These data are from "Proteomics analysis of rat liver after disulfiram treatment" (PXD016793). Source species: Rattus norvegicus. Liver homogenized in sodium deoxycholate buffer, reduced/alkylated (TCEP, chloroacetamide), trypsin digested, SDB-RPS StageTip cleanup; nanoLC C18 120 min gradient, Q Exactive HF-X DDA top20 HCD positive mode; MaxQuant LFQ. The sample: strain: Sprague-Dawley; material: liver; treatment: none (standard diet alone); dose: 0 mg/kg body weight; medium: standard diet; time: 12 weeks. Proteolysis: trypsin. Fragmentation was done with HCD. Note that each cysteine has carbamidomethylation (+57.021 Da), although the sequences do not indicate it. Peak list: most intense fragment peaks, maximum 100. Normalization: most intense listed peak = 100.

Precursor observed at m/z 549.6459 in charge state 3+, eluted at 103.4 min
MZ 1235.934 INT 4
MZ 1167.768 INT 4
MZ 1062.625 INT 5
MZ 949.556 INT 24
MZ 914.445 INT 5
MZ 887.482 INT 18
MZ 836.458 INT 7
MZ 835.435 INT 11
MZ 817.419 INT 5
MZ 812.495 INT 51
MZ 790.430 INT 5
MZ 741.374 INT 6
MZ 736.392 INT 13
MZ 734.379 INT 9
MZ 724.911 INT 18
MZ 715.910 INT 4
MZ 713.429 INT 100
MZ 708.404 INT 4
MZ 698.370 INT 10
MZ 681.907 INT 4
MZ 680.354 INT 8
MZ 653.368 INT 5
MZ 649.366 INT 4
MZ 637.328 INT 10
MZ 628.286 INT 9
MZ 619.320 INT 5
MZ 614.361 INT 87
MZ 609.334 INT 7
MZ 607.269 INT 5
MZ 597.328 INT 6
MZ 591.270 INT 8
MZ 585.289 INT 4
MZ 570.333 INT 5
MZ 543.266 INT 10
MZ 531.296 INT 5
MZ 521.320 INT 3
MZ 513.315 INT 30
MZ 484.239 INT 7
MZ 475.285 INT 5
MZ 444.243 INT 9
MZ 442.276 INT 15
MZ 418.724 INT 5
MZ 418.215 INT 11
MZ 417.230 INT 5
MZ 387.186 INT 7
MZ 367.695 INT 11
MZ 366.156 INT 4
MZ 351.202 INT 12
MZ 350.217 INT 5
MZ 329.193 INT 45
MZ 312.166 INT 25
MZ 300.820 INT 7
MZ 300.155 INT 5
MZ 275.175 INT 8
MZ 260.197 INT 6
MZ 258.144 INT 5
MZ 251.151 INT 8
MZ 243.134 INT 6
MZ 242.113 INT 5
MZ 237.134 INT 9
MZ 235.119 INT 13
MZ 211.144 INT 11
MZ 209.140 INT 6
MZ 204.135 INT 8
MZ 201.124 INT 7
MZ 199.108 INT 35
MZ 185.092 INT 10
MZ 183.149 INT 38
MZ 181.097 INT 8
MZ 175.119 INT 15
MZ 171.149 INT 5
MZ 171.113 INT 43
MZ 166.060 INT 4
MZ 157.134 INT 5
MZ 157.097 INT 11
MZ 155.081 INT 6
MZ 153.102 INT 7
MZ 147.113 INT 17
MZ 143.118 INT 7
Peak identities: internal-PG (155.08), internal-PS-CO (157.10), a2 (171.11), y1 (175.12), b2-H2O (181.10), internal-LP-CO (183.15), internal-PS (185.09), b2 (199.11), internal-VT (201.12), internal-HV-CO (209.14), internal-LP (211.14), internal-HV (237.13), internal-PSG (242.11), internal-LE (243.13), internal-LH (251.15), a3 (258.14), internal-GLE (300.16), y3-NH3 (312.17), y3 (329.19), internal-LHV (350.22), internal-SGLE (387.19), b8(2+) (418.22), y4 (442.28), y9(2+) (475.29), internal-PSGLE (484.24), y5 (513.32), b6 (585.29), y6-NH3 (597.33), y6 (614.36), b7-H2O (680.35), b7 (698.37), b14(2+) (708.40), y7 (713.43), y14-H2O(2+) (715.91), y14(2+) (724.91), y8 (812.50), b8-H2O (817.42), b8 (835.44), y9 (949.56)
Likeliest peptide: TPSGLELHVVTALPGR
Certainty: high, 99%
Theoretical neutral mass: 1645.9152 Da; Mass error: +0.4 ppm; Bond coverage: 11 of 15; Precursor neutral mass: 1645.916 Da; Order not fixed by the main ion series: T1-P2, S3-E6